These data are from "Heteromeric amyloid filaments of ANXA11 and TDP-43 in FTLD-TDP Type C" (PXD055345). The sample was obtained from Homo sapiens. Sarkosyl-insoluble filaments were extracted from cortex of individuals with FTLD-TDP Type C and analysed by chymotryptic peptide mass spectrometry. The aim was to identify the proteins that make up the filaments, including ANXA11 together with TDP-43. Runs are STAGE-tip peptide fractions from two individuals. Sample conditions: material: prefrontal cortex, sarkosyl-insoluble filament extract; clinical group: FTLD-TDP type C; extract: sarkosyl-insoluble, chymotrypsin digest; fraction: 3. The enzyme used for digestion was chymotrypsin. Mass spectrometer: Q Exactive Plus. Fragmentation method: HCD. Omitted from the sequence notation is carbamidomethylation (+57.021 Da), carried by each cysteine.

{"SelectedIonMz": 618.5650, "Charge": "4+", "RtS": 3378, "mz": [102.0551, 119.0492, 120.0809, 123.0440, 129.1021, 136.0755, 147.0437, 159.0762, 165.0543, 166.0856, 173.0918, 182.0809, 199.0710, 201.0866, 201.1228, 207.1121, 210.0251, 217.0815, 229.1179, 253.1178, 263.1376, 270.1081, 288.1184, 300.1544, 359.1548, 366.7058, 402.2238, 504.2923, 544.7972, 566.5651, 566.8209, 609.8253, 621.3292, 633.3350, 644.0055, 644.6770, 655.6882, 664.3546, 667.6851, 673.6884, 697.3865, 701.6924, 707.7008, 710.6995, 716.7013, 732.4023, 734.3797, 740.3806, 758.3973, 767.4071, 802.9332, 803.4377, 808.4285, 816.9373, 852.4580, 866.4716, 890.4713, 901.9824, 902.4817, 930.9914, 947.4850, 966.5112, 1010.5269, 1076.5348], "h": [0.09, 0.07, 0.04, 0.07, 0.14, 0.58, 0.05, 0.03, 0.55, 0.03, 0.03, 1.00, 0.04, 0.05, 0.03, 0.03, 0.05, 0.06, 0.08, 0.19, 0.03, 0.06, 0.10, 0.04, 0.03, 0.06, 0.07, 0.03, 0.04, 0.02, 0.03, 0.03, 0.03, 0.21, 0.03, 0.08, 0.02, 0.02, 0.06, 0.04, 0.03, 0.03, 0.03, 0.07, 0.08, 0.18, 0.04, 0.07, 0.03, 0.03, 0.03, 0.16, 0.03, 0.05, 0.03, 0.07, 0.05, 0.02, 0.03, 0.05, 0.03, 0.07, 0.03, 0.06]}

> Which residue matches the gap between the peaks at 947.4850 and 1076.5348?
Observed 129.0498, residue mass 129.0426, matched to glutamate (E).

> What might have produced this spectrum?
RYLAEVASGEKKNSVVEASEAAY
Confidence in the match: near certain, 99%
Other possibilities: none

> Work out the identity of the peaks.
- imm(E), 102.0551
- imm(Y), 136.0755
- internal-AS, 159.0762
- internal-AE-CO, 173.0918
- y1, 182.0809
- internal-SE-H2O, 199.0710
- internal-AE, 201.0866
- internal-EV-CO, 201.1228
- internal-SE, 217.0815
- internal-EV, 229.1179
- y2, 253.1178
- internal-EAS-H2O, 270.1081
- internal-EAS, 288.1184
- internal-AEV, 300.1544
- internal-ASEA, 359.1548
- b6++, 366.7058
- b7++, 402.2238
- b4, 504.2923
- b5, 633.3350
- b18+++, 644.6770
- b19+++, 673.6884
- b20+++, 716.7013
- b6, 732.4023
- b21+++, 740.3806
- b14-H2O++, 758.3973
- b14++, 767.4071
- b7, 803.4377
- b15-NH3++, 808.4285
- b15++, 816.9373
- b16++, 866.4716
- b8, 890.4713
- b17++, 930.9914
- b9, 947.4850
- b18++, 966.5112
- b10, 1076.5348

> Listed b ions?
b4, b5, b6, b7, b8, b9, b10, b14, b15, b16, b17, b18, b19, b20 and b21.

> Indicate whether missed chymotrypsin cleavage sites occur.
Cleavage did not occur after Y2 and L3; the total is 2.

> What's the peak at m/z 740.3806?
mz=740.3806; ion=b21+++; description=the first 21 residues (RYLAEVASGEKKNSVVEASEA), charge 3+